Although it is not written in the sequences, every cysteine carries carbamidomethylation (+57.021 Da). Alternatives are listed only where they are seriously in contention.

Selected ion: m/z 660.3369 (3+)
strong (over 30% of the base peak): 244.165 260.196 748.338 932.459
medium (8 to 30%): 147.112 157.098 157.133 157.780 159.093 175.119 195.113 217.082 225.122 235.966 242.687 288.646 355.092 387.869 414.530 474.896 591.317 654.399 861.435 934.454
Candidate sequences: {"RGSGFAGDIALDDISM(ox)IPK": "90%"}
Formula: C85H139N23O29S | Calculated monoisotopic mass: 1977.9830 Da | Precursor error: +3.0 ppm | Explained intensity: 51% | Bonds covered: 7 of 18 | Observed mass: 1977.989 Da | Stretches of unproven order: R1-A6, G7-D8, I9-A10, D12-I14, S15-I17
Matched peaks: 748.338 [b8] | 244.165 [y2] | 932.459 [b10] | 147.112 [y1] | 591.317 [y5] | 934.454 [y8] | 288.646 [b6++]

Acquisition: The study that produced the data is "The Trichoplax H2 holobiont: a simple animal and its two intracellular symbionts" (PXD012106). The sample material stems from Trichoplax sp. H2. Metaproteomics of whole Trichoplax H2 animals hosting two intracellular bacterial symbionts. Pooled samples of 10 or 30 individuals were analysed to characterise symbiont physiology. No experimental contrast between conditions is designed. Recorded for this sample: material: whole animals. Peptides were produced with trypsin as the protease. How were the spectra acquired? On Q Exactive, using HCD.